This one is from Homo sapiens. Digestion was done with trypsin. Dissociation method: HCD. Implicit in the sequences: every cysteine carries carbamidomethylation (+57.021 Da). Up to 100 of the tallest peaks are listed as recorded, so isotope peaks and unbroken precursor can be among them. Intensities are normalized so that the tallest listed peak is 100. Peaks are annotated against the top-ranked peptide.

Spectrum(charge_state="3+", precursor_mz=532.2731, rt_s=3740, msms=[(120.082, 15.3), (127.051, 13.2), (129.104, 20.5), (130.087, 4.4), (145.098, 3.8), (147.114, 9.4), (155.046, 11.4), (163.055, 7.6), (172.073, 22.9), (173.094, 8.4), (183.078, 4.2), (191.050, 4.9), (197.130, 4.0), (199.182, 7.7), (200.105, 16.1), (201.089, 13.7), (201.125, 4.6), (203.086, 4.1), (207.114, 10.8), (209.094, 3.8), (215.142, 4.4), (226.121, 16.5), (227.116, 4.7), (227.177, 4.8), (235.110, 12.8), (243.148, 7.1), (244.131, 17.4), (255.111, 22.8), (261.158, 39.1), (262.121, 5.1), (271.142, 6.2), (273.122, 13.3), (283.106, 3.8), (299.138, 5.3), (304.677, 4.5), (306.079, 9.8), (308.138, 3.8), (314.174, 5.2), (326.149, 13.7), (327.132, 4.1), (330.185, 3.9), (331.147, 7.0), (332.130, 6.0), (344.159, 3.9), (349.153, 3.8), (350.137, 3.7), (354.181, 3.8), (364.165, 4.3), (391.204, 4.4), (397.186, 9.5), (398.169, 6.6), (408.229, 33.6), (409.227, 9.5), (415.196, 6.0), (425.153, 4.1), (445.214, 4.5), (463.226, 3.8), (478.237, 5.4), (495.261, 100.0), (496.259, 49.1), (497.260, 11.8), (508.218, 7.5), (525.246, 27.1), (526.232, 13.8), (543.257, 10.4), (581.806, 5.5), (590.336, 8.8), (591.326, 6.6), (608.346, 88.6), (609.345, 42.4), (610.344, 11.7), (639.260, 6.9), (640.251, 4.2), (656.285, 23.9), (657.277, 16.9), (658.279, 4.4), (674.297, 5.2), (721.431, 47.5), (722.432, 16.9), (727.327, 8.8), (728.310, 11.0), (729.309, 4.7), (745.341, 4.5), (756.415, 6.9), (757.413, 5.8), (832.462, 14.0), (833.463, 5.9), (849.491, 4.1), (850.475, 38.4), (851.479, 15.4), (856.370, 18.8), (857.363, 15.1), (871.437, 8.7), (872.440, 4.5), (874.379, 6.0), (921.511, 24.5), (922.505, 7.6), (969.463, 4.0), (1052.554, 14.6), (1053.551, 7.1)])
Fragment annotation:
mz,ion
120.082,immonium F
129.104,y1-H2O
130.087,y1-NH3
145.098,internal TA-CO
147.114,y1
155.046,b2-NH3
172.073,b2
173.094,internal TA
199.182,internal IL-CO
200.105,internal AQ
201.089,internal AQ[+0.9840]
201.125,internal LS
203.086,internal MA
207.114,internal SF-CO
227.177,internal IL
235.110,internal SF
243.148,y2-H2O
244.131,y2-NH3
255.111,b3-H2O
261.158,y2
262.121,internal FN
271.142,internal AAQ
273.122,b3
304.677,y5 2+
314.174,internal AQ[+0.9840]I
326.149,b4-H2O
327.132,b4-NH3
331.147,internal AQM
332.130,internal MAQ[+0.9840]
344.159,b4
349.153,internal SFN
391.204,y3-NH3
397.186,b5-H2O
398.169,b5-NH3
408.229,y3
415.196,b5
445.214,internal MAQ[+0.9840]I
478.237,y4-NH3
495.261,y4
525.246,b6-H2O
526.232,b6-NH3
543.257,b6
581.806,y10-H2O 2+
590.336,y5-H2O
608.346,y5
609.345,y5 isotope
610.344,y5 2nd isotope
656.285,b7-H2O
657.277,b7-NH3
658.279,b7-NH3 isotope
674.297,b7
721.431,y6
722.432,y6 isotope
727.327,b8-H2O
728.310,b8-NH3
729.309,b8-NH3 isotope
745.341,b8
832.462,y7-H2O
833.463,y7-H2O isotope
850.475,y7
851.479,y7 isotope
856.370,b9-H2O
874.379,b9
921.511,y8
969.463,b10-H2O
1052.554,y9
1053.551,y9 isotope
Proposed sequence: GNTAAQMAQ[+0.9840]ILSFNK, near certain
Elemental formula: C68H111N19O23S
Mass error: +9.6 ppm
Intensity explained: 80%
Species: Homo sapiens
Neutral mass: 1593.797 Da
Stretches of unproven order: G1-N2